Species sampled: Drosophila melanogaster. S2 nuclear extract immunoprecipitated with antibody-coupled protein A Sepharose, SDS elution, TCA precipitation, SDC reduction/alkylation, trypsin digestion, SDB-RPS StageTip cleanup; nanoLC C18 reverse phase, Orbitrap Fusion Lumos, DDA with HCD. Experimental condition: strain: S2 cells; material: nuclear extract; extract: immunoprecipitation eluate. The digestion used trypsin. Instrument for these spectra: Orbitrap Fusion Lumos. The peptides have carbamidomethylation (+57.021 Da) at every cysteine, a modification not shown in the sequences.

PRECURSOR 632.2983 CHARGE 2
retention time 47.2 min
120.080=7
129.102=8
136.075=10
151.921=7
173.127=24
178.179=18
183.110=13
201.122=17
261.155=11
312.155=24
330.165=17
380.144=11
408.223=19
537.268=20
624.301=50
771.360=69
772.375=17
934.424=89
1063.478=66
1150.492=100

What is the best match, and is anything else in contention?
1) LSEYFSEFNK (prob. 99%)

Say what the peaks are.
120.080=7 Imm-F
129.102=8 y(1)-H2O
136.075=10 Imm-Y
151.921=7 ?
173.127=24 a(2)
178.179=18 ?
183.110=13 b(2)-H2O
201.122=17 b(2)
261.155=11 y(2)
312.155=24 b(3)-H2O
330.165=17 b(3)
380.144=11 internal SEY
408.223=19 y(3)
537.268=20 y(4)
624.301=50 y(5)
771.360=69 y(6)
772.375=17 ?
934.424=89 y(7)
1063.478=66 y(8)
1150.492=100 y(9)

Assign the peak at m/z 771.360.
Identity of m/z 771.360: y(6) - the last 6 residues (FSEFNK), charge 1+.

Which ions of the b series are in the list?
b2 and b3.

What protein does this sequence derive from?
G protein alpha s subunit (Galphas, P20354), residues 296 to 305.